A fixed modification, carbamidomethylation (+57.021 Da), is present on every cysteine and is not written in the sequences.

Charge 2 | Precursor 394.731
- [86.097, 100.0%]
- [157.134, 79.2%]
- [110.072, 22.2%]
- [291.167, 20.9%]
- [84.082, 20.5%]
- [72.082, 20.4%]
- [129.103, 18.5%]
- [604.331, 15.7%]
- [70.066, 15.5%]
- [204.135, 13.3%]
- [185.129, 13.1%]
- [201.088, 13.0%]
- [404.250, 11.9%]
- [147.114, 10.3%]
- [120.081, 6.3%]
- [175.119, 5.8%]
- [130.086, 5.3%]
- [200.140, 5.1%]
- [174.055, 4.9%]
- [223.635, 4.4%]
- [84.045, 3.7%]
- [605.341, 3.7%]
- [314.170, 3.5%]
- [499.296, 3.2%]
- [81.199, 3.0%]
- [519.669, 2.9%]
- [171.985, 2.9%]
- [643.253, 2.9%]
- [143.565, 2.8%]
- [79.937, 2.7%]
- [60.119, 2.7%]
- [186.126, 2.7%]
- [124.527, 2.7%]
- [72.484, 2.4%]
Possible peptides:
  AIAELSGK: 99%
Intensity explained: 74% | Backbone bonds with an ion: 5 of 7 | Protein match: RRM domain-containing protein (SMACR_04785, A0A8S9A4D6) | Taxon: Sordaria macrospora | Measured neutral mass: 787.447 Da | Order taken from the database: A1-I2, A3-E4
Ions assigned:
E-H2O immonium	84.045
K-NH3 immonium	84.082
L/I immonium	86.097
y1-H2O	129.103
y1-NH3	130.086
y1	147.114
a2	157.134
b2	185.129
y2-H2O	186.126
internal AE	201.088
y2	204.135
y3	291.167
internal IAE	314.170
y4	404.250
y6	604.331

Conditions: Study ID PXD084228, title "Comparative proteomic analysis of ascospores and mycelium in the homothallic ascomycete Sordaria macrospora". Sample origin: Sordaria macrospora. Mycelium (liquid SWG, 4 days) or ascospores (solid SWG, 9-12 days) ground in liquid nitrogen, lysed; 12% SDS-PAGE lanes cut into 6 slices, in-gel digestion, C18 STAGE tips; nanoLC C18 on Q Exactive HF, data-dependent top-10 HCD. Sample conditions: genotype: wild type; medium: SWG medium. The proteins underwent trypsin digestion. MS2 spectra: HCD, acquired on Q Exactive HF.